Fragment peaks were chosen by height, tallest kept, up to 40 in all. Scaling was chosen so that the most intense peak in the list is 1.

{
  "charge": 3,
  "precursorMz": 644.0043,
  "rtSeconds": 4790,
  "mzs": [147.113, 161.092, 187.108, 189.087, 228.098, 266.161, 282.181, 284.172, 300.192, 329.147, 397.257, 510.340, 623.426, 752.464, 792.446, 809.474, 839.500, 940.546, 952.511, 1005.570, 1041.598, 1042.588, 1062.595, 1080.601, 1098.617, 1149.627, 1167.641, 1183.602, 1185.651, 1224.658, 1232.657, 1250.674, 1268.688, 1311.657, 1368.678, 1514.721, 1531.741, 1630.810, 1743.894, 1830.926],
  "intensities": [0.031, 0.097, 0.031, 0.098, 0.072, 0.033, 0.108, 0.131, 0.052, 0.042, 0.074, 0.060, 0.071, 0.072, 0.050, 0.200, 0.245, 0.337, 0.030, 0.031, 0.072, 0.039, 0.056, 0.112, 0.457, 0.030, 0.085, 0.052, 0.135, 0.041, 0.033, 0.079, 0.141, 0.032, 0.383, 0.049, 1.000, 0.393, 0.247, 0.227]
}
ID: VSLVYGQMNEPPGNRLR
Confidence: 99%
Modified residues: none | Formula: C83H136N26O25S | Matched intensity: 51% | Cleavages seen: 8 of 16 | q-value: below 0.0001 | Measured neutral mass: 1928.991 Da | Order taken from the database: M8-E10, P11-R17
What each peak is: b2+ (187.108), b3-H2O+ (282.181), b3+ (300.192), y7-NH3+ (792.446), y7+ (809.474), y10+ (1183.602), y11+ (1311.657), y12+ (1368.678), y13-NH3+ (1514.721), y13+ (1531.741), y14+ (1630.810), y15+ (1743.894), y16+ (1830.926)

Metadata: The sample was taken from Salmonella enterica subsp. enterica serovar Typhimurium str. 14028S. Experimental condition: strain: 14028s (NCTC 12023); genotype: wild type; material: whole cell lysate; treatment: growth temperature 20 °C; medium: LB medium. Proteolytic enzyme: trypsin. Instrument of acquisition: Q Exactive.